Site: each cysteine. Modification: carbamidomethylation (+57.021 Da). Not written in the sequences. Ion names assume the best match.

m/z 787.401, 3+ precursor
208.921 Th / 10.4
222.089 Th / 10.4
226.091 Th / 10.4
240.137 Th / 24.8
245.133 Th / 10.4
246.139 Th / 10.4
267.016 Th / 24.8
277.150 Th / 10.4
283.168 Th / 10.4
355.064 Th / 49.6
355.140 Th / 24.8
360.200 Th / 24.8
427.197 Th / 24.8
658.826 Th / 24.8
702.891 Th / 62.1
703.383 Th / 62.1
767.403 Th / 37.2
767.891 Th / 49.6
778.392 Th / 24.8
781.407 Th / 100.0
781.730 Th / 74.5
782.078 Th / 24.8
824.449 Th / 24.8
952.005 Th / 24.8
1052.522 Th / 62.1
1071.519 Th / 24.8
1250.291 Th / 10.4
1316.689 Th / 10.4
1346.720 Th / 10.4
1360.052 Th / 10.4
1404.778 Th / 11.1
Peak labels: 781.407 parent-H2O 3+, 781.730 parent-NH3 3+, 702.891 y13 2+, 1052.522 y19 2+, 767.403 y14 2+, 360.200 y6 2+, 952.005 y17 2+, 283.168 y4 2+
Sequence: QQNSQQLEPPSASFVPGHRPR
P(correct): 90%
Lower-ranked matches: n/a
Explained intensity: 44%
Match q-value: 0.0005

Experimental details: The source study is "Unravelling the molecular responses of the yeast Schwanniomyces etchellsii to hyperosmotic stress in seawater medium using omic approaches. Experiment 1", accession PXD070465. Sample details: organism: Schwanniomyces etchellsii; strain: CECT 11406; material: yeast cells. Digestion was done with trypsin. Run on TripleTOF 6600+.